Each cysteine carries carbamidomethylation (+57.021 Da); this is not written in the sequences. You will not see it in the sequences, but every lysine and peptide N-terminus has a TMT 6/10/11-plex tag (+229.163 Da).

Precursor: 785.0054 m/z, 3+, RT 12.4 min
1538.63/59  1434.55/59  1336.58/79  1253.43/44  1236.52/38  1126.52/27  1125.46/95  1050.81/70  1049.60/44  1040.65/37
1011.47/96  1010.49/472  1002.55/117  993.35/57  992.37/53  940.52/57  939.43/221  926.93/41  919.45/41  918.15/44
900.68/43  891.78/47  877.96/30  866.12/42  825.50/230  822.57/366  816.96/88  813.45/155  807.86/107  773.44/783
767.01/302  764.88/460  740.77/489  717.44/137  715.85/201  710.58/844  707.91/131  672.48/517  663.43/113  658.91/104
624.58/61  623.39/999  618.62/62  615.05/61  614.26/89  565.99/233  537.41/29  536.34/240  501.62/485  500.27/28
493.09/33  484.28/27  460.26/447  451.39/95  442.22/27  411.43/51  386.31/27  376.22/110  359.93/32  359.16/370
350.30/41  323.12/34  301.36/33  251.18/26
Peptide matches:
1. RDTDSDT(ph)QDANDSSCK | fair
2. RDTDS(ph)DTQDANDSSCK | speculative
Source protein: Disks large-associated protein 4 (DLGAP4, Q9Y2H0)
Position in protein: 712-727
Protein's organism: Homo sapiens
Labelled peaks under the best match:
y3 623.39
y4 710.58
b12-H3PO4++ 773.44
b9++ 672.48
b7-H3PO4++ 501.62
y7 1010.49
b11++ 764.88
b6++ 460.26
b4++ 359.16
b12++ 822.57
y2 536.34
b8-H3PO4++ 565.99
y5 825.50
y6 939.43
b11-H3PO4++ 715.85
b12-H2O++ 813.45
b4 717.44
b10++ 707.91
b7-H3PO4 1002.55
b9-H2O++ 663.43
y1 376.22
b10-H3PO4++ 658.91
y7 isotope 1011.47
y8 1125.46
b6-H2O++ 451.39
b13-H3PO4++ 816.96
y10-H3PO4 1336.58
y3 isotope 624.58
y10 1434.55
y12-H3PO4 1538.63
b13++ 866.12
b6 919.45
y14++ 926.93
y14-H3PO4++ 877.96
y2 isotope 537.41
b2-NH3 484.28
b1 386.31
y8 isotope 1126.52
b2++ 251.18

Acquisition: Biological source: Homo sapiens. The study asks which protein expression and phosphorylation changes follow microtubule depolymerization by vincristine in G1-phase primary acute lymphoblastic leukemia cells. Elutriated G1 cells were treated with vehicle or vincristine for 12 h, with or without palbociclib pretreatment to block death induction, in biological triplicate and measured by TMT-multiplexed phosphoproteomics and total proteomics. Experimental condition: strain: ALL-5 primary acute lymphoblastic leukemia cells; material: cells (G1 phase, elutriated); health: acute lymphoblastic leukemia; medium: Iscove's Modified Dulbecco's Medium with supplements; extract: phosphopeptide enriched (TiO2 and Fe-NTA). Proteolytic enzyme: trypsin. These spectra were measured on Orbitrap Fusion Lumos. MS2 resolution: low (0.5 m/z tolerance).